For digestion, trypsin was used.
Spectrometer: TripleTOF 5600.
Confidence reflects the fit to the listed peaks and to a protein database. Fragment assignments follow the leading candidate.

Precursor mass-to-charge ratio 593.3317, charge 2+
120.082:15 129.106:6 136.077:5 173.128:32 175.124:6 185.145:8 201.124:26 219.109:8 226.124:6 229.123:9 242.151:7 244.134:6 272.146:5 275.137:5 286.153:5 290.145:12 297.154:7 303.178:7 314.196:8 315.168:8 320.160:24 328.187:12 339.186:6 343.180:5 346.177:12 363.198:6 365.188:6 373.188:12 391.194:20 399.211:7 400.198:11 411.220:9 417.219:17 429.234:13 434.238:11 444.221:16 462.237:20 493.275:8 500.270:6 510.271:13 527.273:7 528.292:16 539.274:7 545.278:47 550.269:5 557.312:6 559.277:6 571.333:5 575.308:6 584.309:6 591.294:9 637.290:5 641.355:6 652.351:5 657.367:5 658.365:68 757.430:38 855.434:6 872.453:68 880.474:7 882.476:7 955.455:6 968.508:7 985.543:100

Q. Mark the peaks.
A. y2 +QR = 303.178, y3 +N = 417.219, y4 +Q = 545.278, y5 +I = 658.365, y6 +V = 757.430, y7 +D = 872.453, y8 +L = 985.543, y8^2+ = 493.275, b2 +TV = 201.124, b4 +LD = 429.234, y2-NH3 = 286.153, y3-H2O = 399.211, y3-NH3 = 400.198, y7-NH3 = 855.434, y8-NH3 = 968.508, b4-H2O = 411.220, a2 = 173.128, int(IQ) = 242.151, int(VLD) = 328.187

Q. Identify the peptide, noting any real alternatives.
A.
* TVLDVIQNQR | confident, 99%